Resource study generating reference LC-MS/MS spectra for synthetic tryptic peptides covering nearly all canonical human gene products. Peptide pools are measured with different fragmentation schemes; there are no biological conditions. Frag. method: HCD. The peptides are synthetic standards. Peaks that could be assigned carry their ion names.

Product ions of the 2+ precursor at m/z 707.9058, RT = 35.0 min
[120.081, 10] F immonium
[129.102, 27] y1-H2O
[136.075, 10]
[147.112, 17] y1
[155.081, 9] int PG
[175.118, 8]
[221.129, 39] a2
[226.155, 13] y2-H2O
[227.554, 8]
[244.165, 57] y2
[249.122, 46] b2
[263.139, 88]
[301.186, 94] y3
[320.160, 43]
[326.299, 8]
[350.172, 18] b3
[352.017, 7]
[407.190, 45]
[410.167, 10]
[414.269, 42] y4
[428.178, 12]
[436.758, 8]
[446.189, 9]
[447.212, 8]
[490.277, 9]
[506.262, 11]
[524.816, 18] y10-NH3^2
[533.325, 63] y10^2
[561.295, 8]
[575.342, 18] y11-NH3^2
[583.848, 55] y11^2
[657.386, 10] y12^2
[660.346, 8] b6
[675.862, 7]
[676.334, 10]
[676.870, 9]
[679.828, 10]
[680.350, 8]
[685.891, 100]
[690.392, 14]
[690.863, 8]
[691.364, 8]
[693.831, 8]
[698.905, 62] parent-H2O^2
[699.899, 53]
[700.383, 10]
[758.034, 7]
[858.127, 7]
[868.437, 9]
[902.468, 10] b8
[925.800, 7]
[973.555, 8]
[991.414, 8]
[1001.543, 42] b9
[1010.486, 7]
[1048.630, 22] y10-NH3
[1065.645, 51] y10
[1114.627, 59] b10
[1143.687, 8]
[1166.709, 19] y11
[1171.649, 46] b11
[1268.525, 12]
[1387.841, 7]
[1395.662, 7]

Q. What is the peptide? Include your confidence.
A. TFTPGRELVLGPK
Confidence: very strong, 99%